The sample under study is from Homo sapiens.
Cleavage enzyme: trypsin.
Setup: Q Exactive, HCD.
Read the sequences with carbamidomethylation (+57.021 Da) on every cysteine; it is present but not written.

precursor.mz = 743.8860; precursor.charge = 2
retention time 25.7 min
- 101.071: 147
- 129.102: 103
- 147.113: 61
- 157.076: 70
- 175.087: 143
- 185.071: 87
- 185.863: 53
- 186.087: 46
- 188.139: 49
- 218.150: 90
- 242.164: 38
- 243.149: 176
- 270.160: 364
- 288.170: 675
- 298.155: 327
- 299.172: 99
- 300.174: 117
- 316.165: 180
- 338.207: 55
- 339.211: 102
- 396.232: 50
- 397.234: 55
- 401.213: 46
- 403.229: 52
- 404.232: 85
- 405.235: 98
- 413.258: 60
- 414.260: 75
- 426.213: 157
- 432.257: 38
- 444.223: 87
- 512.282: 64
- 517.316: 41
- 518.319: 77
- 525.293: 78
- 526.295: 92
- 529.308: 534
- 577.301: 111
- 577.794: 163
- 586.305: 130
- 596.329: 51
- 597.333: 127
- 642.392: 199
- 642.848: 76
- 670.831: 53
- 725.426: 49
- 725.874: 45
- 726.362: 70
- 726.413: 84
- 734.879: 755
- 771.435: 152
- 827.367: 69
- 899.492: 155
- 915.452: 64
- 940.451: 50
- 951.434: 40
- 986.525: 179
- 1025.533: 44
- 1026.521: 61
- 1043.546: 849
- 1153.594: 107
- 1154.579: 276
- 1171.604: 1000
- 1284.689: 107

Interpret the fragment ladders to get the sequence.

Since the precursor at m/z 743.8860 has charge 2+, its neutral mass is 1485.757 Da.

The y ions, taken from the C-terminus, build up from water plus a proton (19.018):
y1 147.113: +128.095 = K
y3 432.257: +285.144 = maybe E + R, or V + W; order not shown
y4 529.308: +97.051 = P
y5 642.392: +113.084 = L/I
y6 771.435: +129.043 = E
y7 899.492: +128.057 = Q
y8 986.525: +87.033 = S
y9 1043.546: +57.021 = G
y10 1171.604: +128.058 = Q
y11 1284.689: +113.085 = L/I
Last y ion to MH+: 202.08 = maybe A + M, or D + S, or T + T; order not shown

The b ions, taken from the N-terminus, build up from a proton (1.007):
b? 316.165: +315.158 = a gap, not read here
b? 444.223: +128.058 = Q

Partial sequence: <gap 202.08>LQGSQELP<gap 285.144>K. L = Leu or Ile.

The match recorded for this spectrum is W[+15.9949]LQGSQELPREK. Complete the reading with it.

The gap of 202.08 is W[+15.9949], calculated 202.074.
The gap of 285.144 is RE, calculated 285.144.
Its calculated mass is 1485.758 Da, and the precursor gives 1485.757.

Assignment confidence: 0.90
Identified fragments: {"y10": 1171.60, "y9": 1043.55, "precursor-H2O^2": 734.88, "a2": 288.17, "y4": 529.31, "b2-H2O": 298.16, "y10-NH3": 1154.58, "y5": 642.39, "b2": 316.17, "y8": 986.53, "y10-NH3^2": 577.79, "b3-H2O": 426.21, "y7": 899.49, "y6": 771.44, "immonium Q": 101.07, "a1": 175.09, "y10^2": 586.31, "y10-H2O^2": 577.30, "y10-H2O": 1153.59, "y11": 1284.69, "y1-H2O": 129.10, "int. LQG": 299.17, "b3": 444.22, "y11^2": 642.85, "b7-H2O": 827.37, "y4-NH3": 512.28, "y9-NH3": 1026.52, "y1": 147.11, "b11^2": 670.83, "b8-H2O": 940.45, "int. QG": 186.09, "y9-H2O": 1025.53, "y3": 432.26}